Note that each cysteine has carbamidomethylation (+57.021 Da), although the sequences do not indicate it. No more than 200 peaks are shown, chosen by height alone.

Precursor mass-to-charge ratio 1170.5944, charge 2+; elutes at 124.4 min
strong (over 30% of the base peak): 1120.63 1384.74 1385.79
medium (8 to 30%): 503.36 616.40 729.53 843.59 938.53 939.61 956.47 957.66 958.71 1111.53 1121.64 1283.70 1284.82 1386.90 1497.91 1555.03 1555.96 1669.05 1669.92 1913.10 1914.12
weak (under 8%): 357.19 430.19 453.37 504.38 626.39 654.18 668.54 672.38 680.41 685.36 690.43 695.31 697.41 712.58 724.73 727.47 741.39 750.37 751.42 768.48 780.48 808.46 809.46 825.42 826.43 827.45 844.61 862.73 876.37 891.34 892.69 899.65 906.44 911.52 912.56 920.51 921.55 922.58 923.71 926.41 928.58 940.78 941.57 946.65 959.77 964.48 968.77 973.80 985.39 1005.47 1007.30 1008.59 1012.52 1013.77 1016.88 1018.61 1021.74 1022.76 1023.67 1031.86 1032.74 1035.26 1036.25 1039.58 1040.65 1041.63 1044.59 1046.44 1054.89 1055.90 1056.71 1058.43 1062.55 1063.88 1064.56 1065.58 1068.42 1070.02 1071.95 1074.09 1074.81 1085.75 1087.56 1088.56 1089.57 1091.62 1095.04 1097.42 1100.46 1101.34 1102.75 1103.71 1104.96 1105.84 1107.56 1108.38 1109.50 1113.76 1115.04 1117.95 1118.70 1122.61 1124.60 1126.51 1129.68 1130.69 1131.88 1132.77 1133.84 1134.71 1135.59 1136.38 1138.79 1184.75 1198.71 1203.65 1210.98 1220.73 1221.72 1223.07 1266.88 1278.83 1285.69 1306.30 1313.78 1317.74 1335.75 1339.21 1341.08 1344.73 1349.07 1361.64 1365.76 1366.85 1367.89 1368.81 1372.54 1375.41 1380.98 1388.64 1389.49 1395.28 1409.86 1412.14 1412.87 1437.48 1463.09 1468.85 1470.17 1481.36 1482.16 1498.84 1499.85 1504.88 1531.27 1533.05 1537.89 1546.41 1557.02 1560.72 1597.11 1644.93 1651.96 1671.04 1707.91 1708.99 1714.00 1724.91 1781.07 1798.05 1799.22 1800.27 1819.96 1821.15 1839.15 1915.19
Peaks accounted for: 503.36 [y4], 616.40 [y5 +I], 729.53 [y6 +L], 957.66 [y8 +NN], 1120.63 [y9 +Y], 1283.70 [y10 +Y], 1384.74 [y11 +T], 1497.91 [y12 +I], 1555.03 [y13 +G], 1669.05 [y14 +N], 1798.05 [y15 +E], 1913.10 [y16 +D], 672.38 [b7], 956.47 [b10 +NGI], 1220.73 [b12 +TY], 1724.91 [b16], 768.48 [b8-H2O], 938.53 [b10-H2O], 1039.58 [b11-H2O], 1203.65 [b12-NH3], 1365.76 [b13-H2O], 1707.91 [b16-NH3], 1819.96 [b17-H2O], 843.59 [y7 or b9], 504.38 [y4 iso1], 939.61 [b10-H2O iso1], 958.71 [y8 iso1], 1121.64 [y9 iso1], 1284.82 [y10 iso1], 1385.79 [y11 iso1], 1498.84 [y12 iso1], 1555.96 [y13 iso1], 1669.92 [y14 iso1], 1708.99 [b16-NH3 iso1], 1799.22 [y15 iso1], 1914.12 [y16 iso1]
Interpretation: LTGGVDENGITYYNNLINELK (prob. 0.99)
Modifications: none
Calculated monoisotopic mass: 2339.1645 Da
Explained intensity: 47%
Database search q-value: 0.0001
Observed mass: 2339.174 Da

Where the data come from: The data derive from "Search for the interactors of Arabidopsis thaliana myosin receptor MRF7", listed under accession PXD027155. Sample source (organism): Arabidopsis thaliana. The peptides come from proteins digested with trypsin. Instrument: LTQ Orbitrap Velos; fragmentation: CID. MS2 resolution: low (0.5 m/z tolerance).